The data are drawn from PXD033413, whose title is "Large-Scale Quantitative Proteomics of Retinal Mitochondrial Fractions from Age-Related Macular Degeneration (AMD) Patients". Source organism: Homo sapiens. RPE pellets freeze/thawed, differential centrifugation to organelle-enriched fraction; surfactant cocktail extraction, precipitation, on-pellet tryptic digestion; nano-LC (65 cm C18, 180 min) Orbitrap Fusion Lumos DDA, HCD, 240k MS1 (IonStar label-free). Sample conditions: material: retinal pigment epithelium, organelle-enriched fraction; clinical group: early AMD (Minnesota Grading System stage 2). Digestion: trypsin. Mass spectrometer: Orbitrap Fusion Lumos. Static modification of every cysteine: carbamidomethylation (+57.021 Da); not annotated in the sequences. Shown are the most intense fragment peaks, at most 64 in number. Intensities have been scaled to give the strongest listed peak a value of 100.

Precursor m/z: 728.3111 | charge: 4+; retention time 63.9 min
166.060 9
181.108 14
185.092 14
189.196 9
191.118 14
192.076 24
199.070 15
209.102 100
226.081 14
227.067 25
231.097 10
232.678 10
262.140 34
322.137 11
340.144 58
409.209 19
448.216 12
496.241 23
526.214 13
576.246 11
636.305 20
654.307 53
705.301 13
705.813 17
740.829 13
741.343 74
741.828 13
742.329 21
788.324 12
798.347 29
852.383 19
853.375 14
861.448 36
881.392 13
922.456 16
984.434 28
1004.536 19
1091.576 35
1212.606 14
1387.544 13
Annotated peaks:
ion	m/z
y2	262.140
y3	409.209
y4	496.241
y6	654.307
y7	741.343
y9	984.434
b2	209.102
b3	340.144
b4	526.214
b6	788.324
b11 2+	705.301
b12 2+	740.829
b13 2+	798.347
y6-H2O	636.305
y8-NH3	852.383
b3-H2O	322.137
a2	181.108
int. TE	231.097
First choice: AHMWFDNQIHEADTTEDQSGTSFDK - almost certain
Mods: none; Cleavages seen: 13 of 24; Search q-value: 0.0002; Source protein: Sodium/potassium-transporting ATPase subunit alpha-3 (ATP1A3, P13637); Residues: 379-403; Cleavage: one end was not made by the enzyme